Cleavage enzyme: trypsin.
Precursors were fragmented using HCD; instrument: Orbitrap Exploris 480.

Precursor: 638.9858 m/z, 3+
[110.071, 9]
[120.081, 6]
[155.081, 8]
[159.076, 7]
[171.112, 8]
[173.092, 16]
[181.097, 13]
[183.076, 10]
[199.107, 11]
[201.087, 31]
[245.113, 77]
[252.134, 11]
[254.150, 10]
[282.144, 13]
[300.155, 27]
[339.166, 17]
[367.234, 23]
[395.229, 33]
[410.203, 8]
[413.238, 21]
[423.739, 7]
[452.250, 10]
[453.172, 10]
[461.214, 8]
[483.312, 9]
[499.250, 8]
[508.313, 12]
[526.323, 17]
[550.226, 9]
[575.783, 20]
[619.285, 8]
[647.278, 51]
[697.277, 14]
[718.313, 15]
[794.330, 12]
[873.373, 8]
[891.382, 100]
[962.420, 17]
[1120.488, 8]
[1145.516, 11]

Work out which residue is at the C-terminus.
Glutamate, symbol E.

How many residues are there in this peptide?
A total of 19 residues.

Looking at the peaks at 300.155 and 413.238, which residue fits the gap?
Gap of 113.083 observed, consistent with residue mass 113.084 for leucine or isoleucine (L/I).

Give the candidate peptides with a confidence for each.
* EAVILPTASAAPPHEGEPE (near certain)

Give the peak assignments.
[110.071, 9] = imm H
[120.081, 6] = ?
[155.081, 8] = ?
[159.076, 7] = int AS
[171.112, 8] = int AV
[173.092, 16] = a2
[181.097, 13] = int PT-H2O
[183.076, 10] = b2-H2O
[199.107, 11] = int PT
[201.087, 31] = b2
[245.113, 77] = y2
[252.134, 11] = ?
[254.150, 10] = ?
[282.144, 13] = b3-H2O
[300.155, 27] = b3
[339.166, 17] = ?
[367.234, 23] = ?
[395.229, 33] = b4-H2O
[410.203, 8] = ?
[413.238, 21] = b4
[423.739, 7] = ?
[452.250, 10] = ?
[453.172, 10] = int HEGE
[461.214, 8] = int PPHE
[483.312, 9] = ?
[499.250, 8] = int PTASAA
[508.313, 12] = b5-H2O
[526.323, 17] = b5
[550.226, 9] = int PHEGE
[575.783, 20] = ?
[619.285, 8] = ?
[647.278, 51] = int PPHEGE
[697.277, 14] = y6
[718.313, 15] = ?
[794.330, 12] = y7
[873.373, 8] = y8-H2O
[891.382, 100] = y8
[962.420, 17] = y9
[1120.488, 8] = y11
[1145.516, 11] = ?

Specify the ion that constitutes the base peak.
The ion y8 accounts for m/z 891.382: the last 8 residues (PPHEGEPE), charge 1+.

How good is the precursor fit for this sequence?
The calculated m/z equals 638.9863; accordingly, the error equals -0.8 ppm.

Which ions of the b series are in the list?
b2, b3, b4 and b5.